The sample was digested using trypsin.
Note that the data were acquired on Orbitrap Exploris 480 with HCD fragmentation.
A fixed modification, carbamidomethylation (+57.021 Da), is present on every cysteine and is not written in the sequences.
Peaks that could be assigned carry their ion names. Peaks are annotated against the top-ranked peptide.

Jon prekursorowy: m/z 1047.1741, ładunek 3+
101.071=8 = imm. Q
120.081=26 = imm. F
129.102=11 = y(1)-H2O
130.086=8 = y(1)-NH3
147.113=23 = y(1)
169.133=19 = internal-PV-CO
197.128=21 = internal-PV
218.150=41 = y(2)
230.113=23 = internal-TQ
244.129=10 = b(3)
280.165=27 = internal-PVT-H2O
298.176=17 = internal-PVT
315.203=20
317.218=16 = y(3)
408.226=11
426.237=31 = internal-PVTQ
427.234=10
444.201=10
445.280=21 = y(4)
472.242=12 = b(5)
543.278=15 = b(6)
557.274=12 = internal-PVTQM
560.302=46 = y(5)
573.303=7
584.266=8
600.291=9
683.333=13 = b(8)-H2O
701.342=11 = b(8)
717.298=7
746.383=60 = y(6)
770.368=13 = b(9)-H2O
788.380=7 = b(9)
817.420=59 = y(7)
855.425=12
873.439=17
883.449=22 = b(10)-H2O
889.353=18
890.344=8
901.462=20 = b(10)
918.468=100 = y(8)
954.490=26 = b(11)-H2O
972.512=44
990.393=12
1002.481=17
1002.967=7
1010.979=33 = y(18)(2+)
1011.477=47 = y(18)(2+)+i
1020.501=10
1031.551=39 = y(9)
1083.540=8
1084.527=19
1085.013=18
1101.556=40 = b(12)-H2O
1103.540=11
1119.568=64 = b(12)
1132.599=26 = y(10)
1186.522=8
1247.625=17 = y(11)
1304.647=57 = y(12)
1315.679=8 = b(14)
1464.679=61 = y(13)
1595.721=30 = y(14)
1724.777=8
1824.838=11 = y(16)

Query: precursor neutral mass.
First m/z − 1.00728, then × 3: 3138.500 Da.

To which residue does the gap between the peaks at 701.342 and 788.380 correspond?
The spacing of 87.038 matches serine (S), whose residue mass is 87.032.

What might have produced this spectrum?
VSGVEAGTSLAFPVTQMCGDTLTAWDQVAK [firm, 99%]

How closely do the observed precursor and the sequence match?
We calculate m/z 1047.1740, so the error is +0.1 ppm.

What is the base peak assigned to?
The ion y(8) accounts for m/z 918.468: the last 8 residues (TAWDQVAK), charge 1+.